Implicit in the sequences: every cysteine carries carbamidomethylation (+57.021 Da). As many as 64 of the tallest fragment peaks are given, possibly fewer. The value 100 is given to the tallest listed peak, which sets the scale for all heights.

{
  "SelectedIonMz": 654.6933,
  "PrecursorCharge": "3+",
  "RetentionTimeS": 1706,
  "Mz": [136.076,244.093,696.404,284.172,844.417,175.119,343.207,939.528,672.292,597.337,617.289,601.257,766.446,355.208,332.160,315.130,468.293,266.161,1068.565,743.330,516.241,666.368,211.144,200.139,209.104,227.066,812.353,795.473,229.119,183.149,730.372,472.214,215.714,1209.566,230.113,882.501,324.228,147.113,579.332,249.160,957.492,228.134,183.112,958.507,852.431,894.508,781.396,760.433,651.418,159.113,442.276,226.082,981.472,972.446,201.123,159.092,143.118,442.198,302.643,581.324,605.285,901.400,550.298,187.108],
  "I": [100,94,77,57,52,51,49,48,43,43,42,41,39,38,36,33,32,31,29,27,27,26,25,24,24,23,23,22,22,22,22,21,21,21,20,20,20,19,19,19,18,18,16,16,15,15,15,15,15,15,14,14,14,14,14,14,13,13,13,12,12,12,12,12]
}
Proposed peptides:
1. DQAKPLLQEGSVVEIAHK (prob. 99%)
Monoisotopic mass: 1961.0582 Da
Bond coverage: 14 of 17
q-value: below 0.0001
Taxon: Echinococcus multilocularis
What each peak is: y1 at 147.113, y2 at 284.172, y3 at 355.208, y4 at 468.293, y5 at 597.337, y6 at 696.404, y7 at 795.473, y8 at 882.501, y9 at 939.528, y10 at 1068.565, y14(2+) at 760.433, b2 at 244.093, b3 at 315.130, b7 at 766.446, b8 at 894.508, y2-18 at 266.161, b2-18 at 226.082, b2-17 at 227.066, int(PLL) at 324.228
Another precursor seems to contribute: VSYINITPEDR [z=2] - y1 at 175.119, b2 at 187.108, y4 at 516.241, y5 at 617.289, y6 at 730.372, y7 at 844.417

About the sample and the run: The sample was taken from Echinococcus multilocularis. Conditions of this sample: material: metacestode vesicle tissue; method: nanoLC C18, Q Exactive, data-dependent label-free. The digest was prepared with trypsin. MS2 fragmentation method: HCD.